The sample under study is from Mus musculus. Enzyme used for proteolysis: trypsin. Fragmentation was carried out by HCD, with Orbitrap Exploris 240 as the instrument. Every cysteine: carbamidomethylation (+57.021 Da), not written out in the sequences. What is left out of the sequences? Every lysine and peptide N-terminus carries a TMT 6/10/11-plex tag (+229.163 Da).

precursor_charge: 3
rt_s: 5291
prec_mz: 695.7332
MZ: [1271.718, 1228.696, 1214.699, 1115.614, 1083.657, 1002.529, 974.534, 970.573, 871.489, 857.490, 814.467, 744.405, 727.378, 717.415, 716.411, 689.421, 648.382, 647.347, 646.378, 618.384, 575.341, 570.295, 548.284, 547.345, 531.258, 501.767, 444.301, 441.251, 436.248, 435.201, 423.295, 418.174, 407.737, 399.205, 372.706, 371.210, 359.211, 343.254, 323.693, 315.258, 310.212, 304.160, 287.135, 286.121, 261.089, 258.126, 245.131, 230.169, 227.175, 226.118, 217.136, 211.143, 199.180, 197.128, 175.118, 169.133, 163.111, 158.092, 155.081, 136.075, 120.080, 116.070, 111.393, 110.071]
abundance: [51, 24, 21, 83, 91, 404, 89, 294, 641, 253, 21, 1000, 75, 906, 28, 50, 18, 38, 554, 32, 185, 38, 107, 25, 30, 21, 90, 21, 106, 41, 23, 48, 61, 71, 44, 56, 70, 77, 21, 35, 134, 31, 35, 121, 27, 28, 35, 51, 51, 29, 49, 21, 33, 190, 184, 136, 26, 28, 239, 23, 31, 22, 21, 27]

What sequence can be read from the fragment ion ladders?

Precursor m/z 695.7332, charge 3+, neutral mass 2084.178 Da.

y ladder as read from the C-terminus, with water plus a proton (19.018) as the base:
y1 175.118: +156.100 = R
y2 304.160: +129.042 = E
y3 435.201: +131.041 = M
y4 548.284: +113.083 = L/I
y5 647.347: +99.063 = V
y6 744.405: +97.058 = P
y7 857.490: +113.085 = L/I
y8 970.573: +113.083 = L/I
y9 1083.657: +113.084 = L/I
y10 1214.699: +131.042 = M
y11 1271.718: +57.019 = G
Intact peptide (MH+) less the final y ion: 813.47 = a stretch of undetermined residues

b fragments, read from the N-terminus, starting with one proton (1.007):
b1 343.254: +342.247 = L/I with the terminal +229.16
b2 444.301: +101.047 = T
b3 575.341: +131.040 = M
b4 646.378: +71.037 = A
b5 717.415: +71.037 = A
b6 814.467: +97.052 = P
b7 871.489: +57.022 = G
b8 1002.529: +131.040 = M
b9 1115.614: +113.085 = L/I
b10 1228.696: +113.082 = L/I

Spectrum assigned to ITMAAPGMILLPVIMER (calc. 2084.176 Da). These steps cannot tell L from I.

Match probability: 99%
Annotated peaks: 155.081 is int(PG), 158.092 is y1-NH3, 169.133 is int(PV-CO), 175.118 is y1, 197.128 is int(PV), 199.180 is int(IL-CO), 211.143 is int(LP), 217.136 is int(MI-CO), 226.118 is int(APG), 227.175 is int(IL), 230.169 is whole tag, 245.131 is int(MI), 261.089 is int(ME), 286.121 is int(PGM), 287.135 is y2-NH3, 304.160 is y2, 310.212 is int(LPV), 315.258 is a1, 343.254 is b1, 372.706 is y6 2+, 399.205 is int(PGMI), 418.174 is y3-NH3, 423.295 is int(LLPV), 435.201 is y3, 441.251 is int(PVIM), 444.301 is b2, 531.258 is y4-NH3, 547.345 is a3, 548.284 is y4, 570.295 is int(PVIME), 575.341 is b3, 618.384 is a4, 646.378 is b4, 647.347 is y5, 689.421 is a5, 717.415 is b5, 727.378 is y6-NH3, 744.405 is y6, 814.467 is b6, 857.490 is y7, 871.489 is b7, 970.573 is y8, 974.534 is a8, 1002.529 is b8, 1083.657 is y9, 1115.614 is b9, 1214.699 is y10, 1228.696 is b10, 1271.718 is y11